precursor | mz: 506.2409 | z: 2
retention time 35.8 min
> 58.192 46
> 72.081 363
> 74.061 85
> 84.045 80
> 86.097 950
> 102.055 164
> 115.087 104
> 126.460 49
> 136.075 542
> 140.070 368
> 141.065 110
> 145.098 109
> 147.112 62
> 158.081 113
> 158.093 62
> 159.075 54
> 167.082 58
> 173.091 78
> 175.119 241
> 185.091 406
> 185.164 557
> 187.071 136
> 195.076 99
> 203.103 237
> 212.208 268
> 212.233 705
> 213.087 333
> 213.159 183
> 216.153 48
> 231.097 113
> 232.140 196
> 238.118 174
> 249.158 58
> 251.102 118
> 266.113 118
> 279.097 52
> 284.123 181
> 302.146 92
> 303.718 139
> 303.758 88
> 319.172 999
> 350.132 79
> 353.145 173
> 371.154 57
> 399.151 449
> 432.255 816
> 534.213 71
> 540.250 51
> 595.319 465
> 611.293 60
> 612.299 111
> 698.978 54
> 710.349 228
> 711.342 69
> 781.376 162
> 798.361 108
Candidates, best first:
1) ETADYISGR (firm)
Modifications: none; Elemental formula: C42H66N12O17; Share of listed intensity explained: 59%; Cleavages seen: 7 of 8; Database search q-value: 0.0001
Fragment matches:
175.12,y1
232.14,y2
319.17,y3
432.26,y4
595.32,y5
710.35,y6
781.38,y7
231.10,b2
158.09,y1-NH3
302.15,y3-NH3
213.09,b2-H2O
284.12,b3-H2O
399.15,b4-H2O
102.06,a1
203.10,a2
145.10,int(TA-CO)
159.08,int(AD-CO)
173.09,int(TA)
187.07,int(AD)
251.10,int(DY-CO)
279.10,int(DY)
350.13,int(ADY)
74.06,immonium T
84.05,immonium E-H2O
86.10,immonium L/I
136.08,immonium Y

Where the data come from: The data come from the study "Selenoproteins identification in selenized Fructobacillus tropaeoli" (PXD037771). This sample is of Fructobacillus tropaeoli origin. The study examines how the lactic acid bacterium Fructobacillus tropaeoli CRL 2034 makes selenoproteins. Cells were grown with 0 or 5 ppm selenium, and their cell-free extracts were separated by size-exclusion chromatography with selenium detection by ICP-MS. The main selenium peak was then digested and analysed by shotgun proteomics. The sample: strain: CRL 2034; material: cell-free extract; medium: MRSf; time: 24 h growth; extract: size-exclusion chromatography selenium peak fraction, trypsin digest. Proteins were digested with trypsin. Spectra from Q Exactive HF, fragmentation method HCD.